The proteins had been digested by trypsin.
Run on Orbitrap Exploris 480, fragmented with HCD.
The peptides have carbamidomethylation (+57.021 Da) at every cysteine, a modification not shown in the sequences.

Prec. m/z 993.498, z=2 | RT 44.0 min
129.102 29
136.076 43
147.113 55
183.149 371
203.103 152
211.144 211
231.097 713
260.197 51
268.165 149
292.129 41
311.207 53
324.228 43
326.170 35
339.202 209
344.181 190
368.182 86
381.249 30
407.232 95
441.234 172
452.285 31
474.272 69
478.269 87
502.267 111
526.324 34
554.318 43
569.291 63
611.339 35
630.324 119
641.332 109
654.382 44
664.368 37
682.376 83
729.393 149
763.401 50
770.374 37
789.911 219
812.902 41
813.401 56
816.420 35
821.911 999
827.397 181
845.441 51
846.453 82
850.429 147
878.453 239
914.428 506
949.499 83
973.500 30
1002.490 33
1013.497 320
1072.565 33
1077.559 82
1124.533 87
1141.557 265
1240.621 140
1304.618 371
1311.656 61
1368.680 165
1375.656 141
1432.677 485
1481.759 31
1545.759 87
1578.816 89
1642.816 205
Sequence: TELPIGAYQVSGEYAM(+15.99)IK [low, 50%]; else TELPLGAYQVSGEYAM(+15.99)IK [low, 50%]
These differ only by I and L, which have the same mass.
Precursor neutral mass: 1984.981 Da
Labelled peaks (first sequence): 147.113 [y1], 260.197 [y2], 407.232 [y3], 478.269 [y4], 641.332 [y5], 770.374 [y6], 827.397 [y7], 914.428 [y8], 1013.497 [y9], 1141.557 [y10], 1304.618 [y11], 1375.656 [y12], 1432.677 [y13], 1545.759 [y14], 1642.816 [y15], 821.911 [y15++], 878.453 [y16++], 231.097 [b2], 344.181 [b3], 441.234 [b4], 554.318 [b5], 611.339 [b6], 682.376 [b7], 845.441 [b8], 973.500 [b9], 1072.565 [b10], 129.102 [y1-H2O], 763.401 [y7-CH4SO], 850.429 [y8-CH4SO], 949.499 [y9-CH4SO], 1077.559 [y10-CH4SO], 1124.533 [y10-NH3], 1240.621 [y11-CH4SO], 1311.656 [y12-CH4SO], 1368.680 [y13-CH4SO], 1481.759 [y14-CH4SO], 1578.816 [y15-CH4SO], 789.911 [y15-CH4SO++], 812.902 [y15-H2O++], 813.401 [y15-NH3++], 846.453 [y16-CH4SO++], 326.170 [b3-H2O], 664.368 [b7-H2O], 203.103 [a2], 526.324 [a5], 654.382 [a7], 183.149 [int. LP-CO], 211.144 [int. LP], 268.165 [int. PIG], 292.129 [int. YQ], 324.228 [int. LPI], 339.202 [int. PIGA], 381.249 [int. LPIG], 502.267 [int. PIGAY], 630.324 [int. PIGAYQ], 136.076 [Imm-Y]